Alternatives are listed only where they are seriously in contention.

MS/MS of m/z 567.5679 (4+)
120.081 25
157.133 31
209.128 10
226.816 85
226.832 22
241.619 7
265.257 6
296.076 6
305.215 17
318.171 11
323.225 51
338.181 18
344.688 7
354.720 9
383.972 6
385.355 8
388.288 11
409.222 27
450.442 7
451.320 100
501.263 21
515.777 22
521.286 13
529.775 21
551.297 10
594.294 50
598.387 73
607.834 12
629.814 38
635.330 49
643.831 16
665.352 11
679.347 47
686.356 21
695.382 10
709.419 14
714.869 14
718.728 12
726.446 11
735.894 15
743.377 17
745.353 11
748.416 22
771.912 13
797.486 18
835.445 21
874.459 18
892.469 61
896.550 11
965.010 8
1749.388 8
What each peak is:
451.320  y1
598.387  y2
726.446  y3
797.486  y4
896.550  y5
686.356  b10++
735.894  b11++
835.445  b13++
709.419  y3-NH3
120.081  F immonium
305.215  cleaved tag
Leading candidate: (+304.21)-LAGETLSEHEVAQFK(+304.21) - 0.90
Modified residues: a TMTpro tag on the N-terminus and a TMTpro tag on K15 | Monoisotopic mass: 2266.2454 Da | Error: -1.3 ppm | Intensity explained: 28% | Backbone bonds with an ion: 5 of 14 | Neutral mass: 2266.242 Da

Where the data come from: The protease here was trypsin. Which instrument? Orbitrap Fusion Lumos.